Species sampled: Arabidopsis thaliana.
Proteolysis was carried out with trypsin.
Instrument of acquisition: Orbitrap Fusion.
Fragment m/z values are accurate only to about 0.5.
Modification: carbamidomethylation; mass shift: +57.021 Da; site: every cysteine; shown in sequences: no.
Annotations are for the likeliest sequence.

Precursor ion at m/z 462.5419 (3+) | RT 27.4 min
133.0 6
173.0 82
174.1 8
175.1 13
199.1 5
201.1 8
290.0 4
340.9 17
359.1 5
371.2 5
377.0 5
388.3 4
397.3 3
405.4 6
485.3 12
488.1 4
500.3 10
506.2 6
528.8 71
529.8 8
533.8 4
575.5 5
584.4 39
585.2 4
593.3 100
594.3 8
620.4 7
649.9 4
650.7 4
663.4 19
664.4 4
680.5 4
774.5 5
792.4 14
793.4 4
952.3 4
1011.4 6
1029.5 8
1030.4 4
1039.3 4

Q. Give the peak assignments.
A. a2 173.0 | y1 175.1 | b2 201.1 | y5²⁺ 340.9 | y3-NH3 371.2 | y3 388.3 | y6²⁺ 405.4 | y7²⁺ 485.3 | y8²⁺ 528.8 | y9-H2O²⁺ 584.4 | y9²⁺ 593.3 | y10²⁺ 649.9 | y5-NH3 663.4 | y5-NH3 isotope 664.4 | y5 680.5 | y6-NH3 792.4 | y6-NH3 isotope 793.4 | y7-NH3 952.3

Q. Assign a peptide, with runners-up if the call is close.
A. SLESCEYEGRR
Match confidence: 99%
Runners-up: none

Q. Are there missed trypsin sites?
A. 1 missed, following R10.